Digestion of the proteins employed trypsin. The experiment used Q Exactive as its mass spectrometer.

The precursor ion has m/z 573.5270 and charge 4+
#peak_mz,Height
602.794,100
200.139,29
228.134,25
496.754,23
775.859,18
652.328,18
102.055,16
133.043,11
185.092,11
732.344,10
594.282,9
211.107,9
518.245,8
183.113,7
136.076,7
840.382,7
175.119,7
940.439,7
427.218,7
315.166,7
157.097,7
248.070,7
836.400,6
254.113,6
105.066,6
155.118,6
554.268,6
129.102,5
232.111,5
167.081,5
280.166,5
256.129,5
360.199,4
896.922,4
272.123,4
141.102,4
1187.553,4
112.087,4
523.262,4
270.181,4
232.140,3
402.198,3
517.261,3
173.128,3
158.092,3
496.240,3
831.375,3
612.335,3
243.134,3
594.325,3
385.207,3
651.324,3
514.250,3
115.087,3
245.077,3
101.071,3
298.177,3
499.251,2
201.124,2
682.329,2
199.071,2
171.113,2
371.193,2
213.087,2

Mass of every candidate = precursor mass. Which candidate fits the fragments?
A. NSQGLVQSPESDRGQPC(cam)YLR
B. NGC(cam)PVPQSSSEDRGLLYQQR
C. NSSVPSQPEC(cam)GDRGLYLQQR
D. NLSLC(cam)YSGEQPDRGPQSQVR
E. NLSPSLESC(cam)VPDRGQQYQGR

Option: E; peptide: NLSPSLESC(cam)VPDRGQQYQGR. The counts of b and y ions that match are 2 for A, 2 for B, 1 for C, 4 for D and 20 for E.

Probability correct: 99%
Annotation: immonium Q 101.07 | immonium E 102.06 | immonium R-NH3 112.09 | immonium C(cam) 133.04 | immonium Y 136.08 | internal-SP-CO 157.10 | y(1)-NH3 158.09 | internal-SP-H2O 167.08 | internal-LS-CO 173.13 | y(1) 175.12 | internal-LS-H2O 183.11 | internal-SP 185.09 | a(2) 200.14 | internal-LS 201.12 | b(2)-NH3 211.11 | internal-PD 213.09 | b(2) 228.13 | y(2) 232.14 | internal-LE 243.13 | internal-SC(cam) 248.07 | internal-SPS-H2O 254.11 | internal-SPS 272.12 | internal-LSP-H2O 280.17 | internal-LSP 298.18 | b(3) 315.17 | y(3) 360.20 | internal-LSPS 385.21 | y(10)+++ 402.20 | internal-PSLE 427.22 | y(8)++ 496.75 | b(5) 499.25 | internal-PSLES 514.25 | y(4) 523.26 | y(9)++ 554.27 | y(10)-NH3++ 594.28 | b(6)-H2O 594.33 | y(10)++ 602.79 | b(6) 612.34 | y(5) 651.32 | y(11)++ 652.33 | internal-PDRGQQ 682.33 | y(12)++ 732.34 | y(13)++ 775.86 | y(14)-H2O++ 831.38 | y(7) 836.40 | y(14)++ 840.38 | y(15)++ 896.92 | y(16)++ 940.44 | y(10)-NH3 1187.55